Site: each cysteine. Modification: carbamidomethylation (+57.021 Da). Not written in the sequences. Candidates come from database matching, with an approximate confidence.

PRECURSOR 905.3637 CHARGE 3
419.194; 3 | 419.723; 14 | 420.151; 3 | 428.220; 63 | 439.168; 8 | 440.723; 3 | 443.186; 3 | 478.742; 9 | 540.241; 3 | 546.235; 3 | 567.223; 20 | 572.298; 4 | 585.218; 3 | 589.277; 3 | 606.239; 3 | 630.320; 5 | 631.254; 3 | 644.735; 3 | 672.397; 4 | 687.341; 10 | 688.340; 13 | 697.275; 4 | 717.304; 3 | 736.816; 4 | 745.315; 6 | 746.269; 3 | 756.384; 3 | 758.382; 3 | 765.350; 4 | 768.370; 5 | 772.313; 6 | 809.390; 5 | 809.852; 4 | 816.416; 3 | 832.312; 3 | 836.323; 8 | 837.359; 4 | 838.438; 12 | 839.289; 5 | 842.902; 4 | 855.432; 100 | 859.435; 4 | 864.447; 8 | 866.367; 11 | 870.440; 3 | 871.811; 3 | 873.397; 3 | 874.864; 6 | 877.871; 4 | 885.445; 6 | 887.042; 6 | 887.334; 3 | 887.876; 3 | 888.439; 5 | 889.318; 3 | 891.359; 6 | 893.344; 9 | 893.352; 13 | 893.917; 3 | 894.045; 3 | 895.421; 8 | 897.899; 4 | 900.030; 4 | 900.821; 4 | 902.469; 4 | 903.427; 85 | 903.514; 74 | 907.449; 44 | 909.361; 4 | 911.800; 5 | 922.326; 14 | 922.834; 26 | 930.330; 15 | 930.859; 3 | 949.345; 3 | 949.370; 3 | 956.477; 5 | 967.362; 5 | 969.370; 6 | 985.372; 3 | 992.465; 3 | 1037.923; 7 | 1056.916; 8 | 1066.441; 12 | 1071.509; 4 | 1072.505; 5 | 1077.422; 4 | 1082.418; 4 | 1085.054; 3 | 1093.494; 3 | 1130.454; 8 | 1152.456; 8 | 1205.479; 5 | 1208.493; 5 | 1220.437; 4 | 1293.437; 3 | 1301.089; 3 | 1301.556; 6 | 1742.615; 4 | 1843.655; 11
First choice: M[Oxidation]YQGAGPDMGGAGGM[Oxidation]DDDTPAGGSGGAGPK (confidence 0.90)
Modified residues: oxidation on M1 and oxidation on M15
Calculated monoisotopic mass: 2713.0690 Da
Explained intensity: 29%
Precursor neutral mass: 2713.069 Da
Residues the ladder does not order: M1-Q3, G4-A5, G6-D8, G10-A12, G13-M15, G23-K30
Fragment ions: [(630.320, "y(8)"), (687.341, "y(9)"), (758.382, "y(10)"), (855.432, "y(11)"), (428.220, "y(11)++"), (956.477, "y(12)"), (478.742, "y(12)++"), (1071.509, "y(13)"), (1301.556, "y(15)"), (439.168, "b(3)"), (567.223, "b(5)"), (836.323, "b(8)"), (967.362, "b(9)"), (1152.456, "b(12)"), (606.239, "b(6)-H2O"), (949.345, "b(9)-H2O"), (1072.505, "y(13) isotope")]

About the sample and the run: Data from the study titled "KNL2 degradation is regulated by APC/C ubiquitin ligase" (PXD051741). Biological source: Arabidopsis thaliana. Sample conditions: extract: IgG bead affinity purification, in-gel tryptic digest. Digestion enzyme: trypsin. The instrument in this experiment was maXis.